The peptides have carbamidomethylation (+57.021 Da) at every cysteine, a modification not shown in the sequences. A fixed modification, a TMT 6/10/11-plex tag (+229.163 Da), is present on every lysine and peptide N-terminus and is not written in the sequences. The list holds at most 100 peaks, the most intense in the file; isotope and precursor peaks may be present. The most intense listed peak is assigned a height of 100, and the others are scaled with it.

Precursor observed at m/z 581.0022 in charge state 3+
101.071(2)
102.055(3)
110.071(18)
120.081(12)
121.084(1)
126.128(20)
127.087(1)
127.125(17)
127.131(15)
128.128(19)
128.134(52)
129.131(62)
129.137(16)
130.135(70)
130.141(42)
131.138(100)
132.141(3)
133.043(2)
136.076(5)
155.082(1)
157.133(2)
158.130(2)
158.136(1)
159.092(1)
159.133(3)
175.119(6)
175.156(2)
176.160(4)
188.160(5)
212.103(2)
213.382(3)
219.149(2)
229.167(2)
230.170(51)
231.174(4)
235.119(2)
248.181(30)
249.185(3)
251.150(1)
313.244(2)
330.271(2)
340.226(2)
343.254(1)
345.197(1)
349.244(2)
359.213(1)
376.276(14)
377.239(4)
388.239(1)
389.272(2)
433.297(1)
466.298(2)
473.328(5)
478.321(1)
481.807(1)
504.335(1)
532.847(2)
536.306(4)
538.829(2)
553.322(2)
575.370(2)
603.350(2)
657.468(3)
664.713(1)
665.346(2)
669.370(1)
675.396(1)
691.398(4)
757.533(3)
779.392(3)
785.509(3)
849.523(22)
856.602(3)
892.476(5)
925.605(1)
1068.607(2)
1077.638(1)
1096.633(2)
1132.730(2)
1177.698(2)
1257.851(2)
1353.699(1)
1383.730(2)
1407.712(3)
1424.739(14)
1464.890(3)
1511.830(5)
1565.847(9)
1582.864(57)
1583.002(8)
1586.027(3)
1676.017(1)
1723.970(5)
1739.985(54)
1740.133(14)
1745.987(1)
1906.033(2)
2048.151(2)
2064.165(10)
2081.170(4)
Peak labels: 102.06 is immonium E, 120.08 is immonium F, 121.08 is immonium F 13C, 126.13 is reporter ion, 127.13 is reporter ion, 127.13 is reporter ion, 128.13 is reporter ion, 128.13 is reporter ion, 129.13 is reporter ion, 129.14 is reporter ion, 130.14 is reporter ion, 130.14 is reporter ion, 131.14 is reporter ion, 132.14 is reporter ion 13C, 133.04 is immonium C(cam), 230.17 is whole tag, 231.17 is whole tag 13C, 349.24 is a(1), 376.28 is y(1), 377.24 is b(1), 481.81 is b(4)++, 536.31 is y(2), 538.83 is b(5)++, 603.35 is b(6)++, 665.35 is y(3), 779.39 is y(4), 849.52 is b(3), 892.48 is y(5)
Best hit: FKDINECK
Probability: 99%
Modified residues: only the fixed ones
Chemical formula: C69[13C]12H132N15[15N]3O21S
Calculated monoisotopic mass: 1739.9849 Da
Bonds covered: 6 of 7
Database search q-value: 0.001
Protein match: Fibrillin-1 (FBN1, P35555)
Taxon: Homo sapiens
Precursor neutral mass: 1739.985 Da
Stretches of unproven order: K2-D3

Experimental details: Organism: Homo sapiens. Sample conditions: material: esophageal biopsy; multiplexed: Barrett's esophagus, paired adjacent normal and non-Barrett's control biopsies. Digestion protease: trypsin. Acquired on Q Exactive HF-X. Charge deconvolution was applied to those fragments whose charge was readable.